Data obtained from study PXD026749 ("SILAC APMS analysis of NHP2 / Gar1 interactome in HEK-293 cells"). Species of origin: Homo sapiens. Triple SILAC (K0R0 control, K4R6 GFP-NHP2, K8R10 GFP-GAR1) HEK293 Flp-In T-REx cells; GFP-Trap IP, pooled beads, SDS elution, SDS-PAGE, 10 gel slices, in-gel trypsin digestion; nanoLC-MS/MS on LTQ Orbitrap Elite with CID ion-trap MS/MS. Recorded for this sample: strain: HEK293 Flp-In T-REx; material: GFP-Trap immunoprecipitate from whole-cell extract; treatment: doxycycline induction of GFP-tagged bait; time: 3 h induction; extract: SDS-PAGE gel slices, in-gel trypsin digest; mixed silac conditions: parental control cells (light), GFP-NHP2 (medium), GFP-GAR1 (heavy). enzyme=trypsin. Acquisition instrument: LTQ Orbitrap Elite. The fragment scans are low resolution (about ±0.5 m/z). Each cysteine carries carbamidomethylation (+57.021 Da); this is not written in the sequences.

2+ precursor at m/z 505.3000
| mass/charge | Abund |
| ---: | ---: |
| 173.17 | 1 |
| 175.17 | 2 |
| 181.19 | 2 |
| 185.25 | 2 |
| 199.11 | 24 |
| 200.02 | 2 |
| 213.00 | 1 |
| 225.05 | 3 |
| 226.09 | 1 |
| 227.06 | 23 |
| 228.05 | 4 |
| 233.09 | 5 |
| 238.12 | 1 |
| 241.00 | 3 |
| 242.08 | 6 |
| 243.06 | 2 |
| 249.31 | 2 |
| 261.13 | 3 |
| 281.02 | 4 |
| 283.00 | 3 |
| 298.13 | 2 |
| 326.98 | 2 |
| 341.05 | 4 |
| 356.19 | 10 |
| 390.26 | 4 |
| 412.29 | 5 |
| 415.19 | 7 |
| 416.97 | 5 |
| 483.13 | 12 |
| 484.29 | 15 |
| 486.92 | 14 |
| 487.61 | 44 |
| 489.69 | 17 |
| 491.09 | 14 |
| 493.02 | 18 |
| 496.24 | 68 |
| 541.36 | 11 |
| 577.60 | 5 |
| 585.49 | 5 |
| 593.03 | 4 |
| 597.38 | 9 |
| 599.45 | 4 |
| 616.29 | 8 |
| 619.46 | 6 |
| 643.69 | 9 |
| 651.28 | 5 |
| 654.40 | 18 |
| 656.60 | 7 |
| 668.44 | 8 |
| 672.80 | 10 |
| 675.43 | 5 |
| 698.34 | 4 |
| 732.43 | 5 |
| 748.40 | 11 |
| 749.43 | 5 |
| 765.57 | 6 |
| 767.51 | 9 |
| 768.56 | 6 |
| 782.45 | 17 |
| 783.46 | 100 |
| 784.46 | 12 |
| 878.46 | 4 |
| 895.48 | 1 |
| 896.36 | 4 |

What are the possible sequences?
LLWQLNGR(+10) (strong)

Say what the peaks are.
783.46 [y6]; 496.24 [prec-H2O(2+)]; 199.11 [a2]; 227.06 [b2]; 654.40 [b5]; 784.46 [y6 iso1]; 541.36 [b4]; 356.19 [y3]; 597.38 [y5]; 242.08 [y2]; 878.46 [y7-H2O]; 225.05 [y2-NH3]